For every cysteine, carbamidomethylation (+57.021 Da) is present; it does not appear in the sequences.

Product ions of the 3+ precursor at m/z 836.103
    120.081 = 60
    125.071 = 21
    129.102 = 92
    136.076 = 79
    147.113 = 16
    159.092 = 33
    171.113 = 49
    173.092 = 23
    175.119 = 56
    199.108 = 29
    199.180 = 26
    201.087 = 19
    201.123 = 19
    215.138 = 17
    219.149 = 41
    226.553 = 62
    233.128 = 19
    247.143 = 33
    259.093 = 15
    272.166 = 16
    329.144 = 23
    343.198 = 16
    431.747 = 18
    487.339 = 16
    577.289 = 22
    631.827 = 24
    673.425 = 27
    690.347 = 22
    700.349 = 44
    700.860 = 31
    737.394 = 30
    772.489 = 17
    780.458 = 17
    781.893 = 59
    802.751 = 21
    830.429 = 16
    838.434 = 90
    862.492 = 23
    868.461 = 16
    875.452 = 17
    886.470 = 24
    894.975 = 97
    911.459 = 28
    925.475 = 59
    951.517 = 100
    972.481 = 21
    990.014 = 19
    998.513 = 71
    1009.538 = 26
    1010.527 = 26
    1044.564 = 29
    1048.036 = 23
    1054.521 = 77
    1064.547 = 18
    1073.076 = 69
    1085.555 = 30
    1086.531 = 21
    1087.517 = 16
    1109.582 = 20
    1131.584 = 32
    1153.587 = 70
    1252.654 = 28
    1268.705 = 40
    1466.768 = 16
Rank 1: TPYGWLLLYHGVEDASRPIYR
Conf.: confident
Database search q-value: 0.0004; Species: Fervidobacterium pennivorans; Observed mass: 2505.287 Da; Order not fixed by the main ion series: T1-P2, G11-D14, A15-Y20
Ion assignments: 136.076 = immonium Y, 159.092 = immonium W, 171.113 = a2, 175.119 = y1, 199.108 = b2, 431.747 = y7^2, 631.827 = y11^2, 700.349 = y12^2, 781.893 = y13^2, 830.429 = precursor-17^3, 838.434 = y14^2, 862.492 = y7, 886.470 = y15-17^2, 894.975 = y15^2, 951.517 = y16^2, 1044.564 = y17^2, 1064.547 = y18-17^2, 1073.076 = y18^2

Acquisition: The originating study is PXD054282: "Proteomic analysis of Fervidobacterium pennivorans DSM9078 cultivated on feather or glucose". Source organism: Fervidobacterium pennivorans DSM 9078. Conditions of this sample: strain: DSM 9078; genome: CP003260. Enzyme: trypsin. Measured on Orbitrap Exploris 480.